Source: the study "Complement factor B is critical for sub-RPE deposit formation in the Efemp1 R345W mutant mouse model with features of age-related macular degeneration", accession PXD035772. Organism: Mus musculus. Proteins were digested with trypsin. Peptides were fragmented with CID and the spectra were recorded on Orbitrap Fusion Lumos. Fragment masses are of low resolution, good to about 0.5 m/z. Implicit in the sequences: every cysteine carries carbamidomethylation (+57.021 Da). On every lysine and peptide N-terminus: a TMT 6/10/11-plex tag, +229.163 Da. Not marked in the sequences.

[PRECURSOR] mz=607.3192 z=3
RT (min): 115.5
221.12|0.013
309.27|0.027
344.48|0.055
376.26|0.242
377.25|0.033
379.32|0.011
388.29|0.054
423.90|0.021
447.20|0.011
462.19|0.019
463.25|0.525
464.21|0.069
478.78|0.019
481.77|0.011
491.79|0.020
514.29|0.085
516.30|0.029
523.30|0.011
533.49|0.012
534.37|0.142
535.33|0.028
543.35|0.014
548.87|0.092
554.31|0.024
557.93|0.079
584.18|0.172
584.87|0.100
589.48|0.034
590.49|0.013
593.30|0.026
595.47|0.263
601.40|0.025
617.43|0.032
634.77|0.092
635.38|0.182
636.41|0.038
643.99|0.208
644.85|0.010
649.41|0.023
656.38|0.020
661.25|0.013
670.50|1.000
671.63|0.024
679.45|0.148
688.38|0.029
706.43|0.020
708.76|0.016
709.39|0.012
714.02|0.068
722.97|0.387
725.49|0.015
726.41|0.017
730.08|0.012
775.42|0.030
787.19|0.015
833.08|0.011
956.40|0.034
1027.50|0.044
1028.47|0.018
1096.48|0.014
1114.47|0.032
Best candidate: NPLGDDDASATASK
Estimated probability: 99%
Modifications: only the fixed ones; Elemental formula: C70[13C]8H128N18[15N]2O29; Calculated mass: 1818.9365 Da; Precursor error: -0.4 ppm; Bond coverage: 8 of 13; Taxon: Mus musculus
Marked peaks: 376.26 is y1; 377.25 is y1 isotope; 423.90 is y7-H2O++; 463.25 is y2; 464.21 is y2 isotope; 514.29 is b8++; 516.30 is y3-H2O; 534.37 is y3; 535.33 is y3 isotope; 548.87 is b9-H2O++; 554.31 is b3; 557.93 is b9++; 584.18 is b10-H2O++; 601.40 is precursor-H2O+++; 617.43 is y4-H2O; 634.77 is b11-H2O++; 635.38 is y4; 636.41 is y4 isotope; 643.99 is b11++; 670.50 is b12-H2O++; 679.45 is b12++; 688.38 is y5-H2O; 706.43 is y5; 714.02 is b13-H2O++; 722.97 is b13++; 775.42 is y6-H2O; 956.40 is b7; 1027.50 is b8; 1028.47 is b8 isotope; 1114.47 is b9